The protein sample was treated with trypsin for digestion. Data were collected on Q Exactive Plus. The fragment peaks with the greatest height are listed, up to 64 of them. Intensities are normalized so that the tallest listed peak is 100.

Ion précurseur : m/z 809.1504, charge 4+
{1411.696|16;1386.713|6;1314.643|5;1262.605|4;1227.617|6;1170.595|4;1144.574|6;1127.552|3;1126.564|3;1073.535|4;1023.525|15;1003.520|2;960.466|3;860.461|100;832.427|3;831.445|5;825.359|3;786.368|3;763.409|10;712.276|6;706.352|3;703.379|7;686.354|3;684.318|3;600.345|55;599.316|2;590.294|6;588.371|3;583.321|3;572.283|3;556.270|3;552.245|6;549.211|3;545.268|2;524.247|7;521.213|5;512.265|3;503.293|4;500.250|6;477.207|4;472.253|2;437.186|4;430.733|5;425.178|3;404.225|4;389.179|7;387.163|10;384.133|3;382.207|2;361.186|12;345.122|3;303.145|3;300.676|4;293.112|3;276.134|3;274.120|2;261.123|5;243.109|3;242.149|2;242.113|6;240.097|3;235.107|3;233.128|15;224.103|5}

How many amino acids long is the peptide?
29 residues in total.

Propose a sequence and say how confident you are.
GGSFQLLQGGQALEYLC(+57.02)PSGFYPYPVQTR (secure, 99%)

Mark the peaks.
404.225,y3
503.293,y4
600.345,y5
300.676,y5++
763.409,y6
382.207,y6++
860.461,y7
430.733,y7++
1023.525,y8
512.265,y8++
1170.595,y9
1227.617,y10
1314.643,y11
1411.696,y12
706.352,y12++
786.368,y13++
477.207,b5
590.294,b6
703.379,b7
1073.535,b11
1144.574,b12
583.321,y5-NH3
572.283,b6-H2O
686.354,b7-NH3
1126.564,b12-H2O
1127.552,b12-NH3
224.103,internal PSG-H2O
233.128,internal YP-CO
235.107,internal SF
242.113,internal PSG
242.149,internal QL
243.109,internal QGG
261.123,internal YP
274.120,internal LC(+57.02)
276.134,internal FQ
293.112,internal EY
345.122,internal C(+57.02)PS
389.179,internal PSGF
437.186,internal YLC(+57.02)
552.245,internal PSGFY

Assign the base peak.
What appears at m/z 860.461 is y7, namely the last 7 residues (PYPVQTR), charge 1+.